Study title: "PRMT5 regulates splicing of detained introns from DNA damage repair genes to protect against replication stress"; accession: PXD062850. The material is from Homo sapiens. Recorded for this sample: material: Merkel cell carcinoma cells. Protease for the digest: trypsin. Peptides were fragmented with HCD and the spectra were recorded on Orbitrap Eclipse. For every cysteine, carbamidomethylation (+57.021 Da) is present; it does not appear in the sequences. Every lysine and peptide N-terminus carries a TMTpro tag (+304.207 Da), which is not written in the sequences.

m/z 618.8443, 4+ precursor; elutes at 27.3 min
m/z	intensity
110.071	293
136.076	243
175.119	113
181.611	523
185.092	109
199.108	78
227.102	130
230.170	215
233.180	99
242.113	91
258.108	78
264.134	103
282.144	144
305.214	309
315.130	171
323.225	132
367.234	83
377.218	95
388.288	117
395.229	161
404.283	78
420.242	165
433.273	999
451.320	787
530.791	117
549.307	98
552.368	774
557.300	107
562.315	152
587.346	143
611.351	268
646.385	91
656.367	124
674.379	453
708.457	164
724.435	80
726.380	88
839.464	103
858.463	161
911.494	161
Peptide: QPGSPSPPSIPETGQGVTK (prob. 0.90)
Modified residues: only the fixed ones
Formula: C96[13C]14H180N24[15N]4O35
Theoretical neutral mass: 2471.3517 Da
Error: -1.5 ppm
Share of listed intensity explained: 59%
Bond coverage: 8 of 18
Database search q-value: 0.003
Organism: Homo sapiens
Precursor neutral mass: 2471.348 Da
Stretches of unproven order: P2-G3, P5-S6, P7-P11, E12-Q15, G16-V17
Peak annotations: 433.27 b1, 451.32 y1, 552.37 y2, 674.38 b4, 305.21 intact tag, 708.46 y4, 395.23 internal PPSI, 858.46 b6, 562.32 y8^2+, 282.14 internal PSP, 587.35 b3, 227.10 internal PE, 656.37 b4-18, 185.09 internal SP, 264.13 internal PSP-18, 646.39 a4, 242.11 internal PGS, 199.11 internal PE-28